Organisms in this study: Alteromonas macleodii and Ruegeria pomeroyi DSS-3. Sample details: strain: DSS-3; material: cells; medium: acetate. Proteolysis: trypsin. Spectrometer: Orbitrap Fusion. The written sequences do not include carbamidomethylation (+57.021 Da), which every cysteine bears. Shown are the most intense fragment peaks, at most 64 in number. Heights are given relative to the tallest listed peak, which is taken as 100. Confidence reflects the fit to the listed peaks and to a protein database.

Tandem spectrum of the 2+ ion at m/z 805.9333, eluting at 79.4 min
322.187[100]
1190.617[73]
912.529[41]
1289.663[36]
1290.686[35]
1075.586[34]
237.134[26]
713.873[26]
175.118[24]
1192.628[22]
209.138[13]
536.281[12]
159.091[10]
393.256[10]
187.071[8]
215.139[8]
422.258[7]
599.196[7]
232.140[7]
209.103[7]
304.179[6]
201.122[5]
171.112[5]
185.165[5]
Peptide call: LAHVDYGGPVTAVVGR (probable)
Calculated monoisotopic mass: 1609.8576 Da
Precursor error: -3.5 ppm
Intensity explained: 72%
Backbone bonds with an ion: 7 of 15
Protein: Imidazole glycerol phosphate synthase subunit HisH (hisH, Q5LU93)
Residues: 168-183
Stretches of unproven order: L1-A2, G7-V14
Fragment assignments:
322.19,b3
1190.62,y12
912.53,y10
1075.59,y11
237.13,int HV
713.87,y14^2
175.12,y1
209.14,int HV-CO
536.28,b5
232.14,y2
209.10,int AH
304.18,b3-H2O
201.12,int VT
171.11,int AV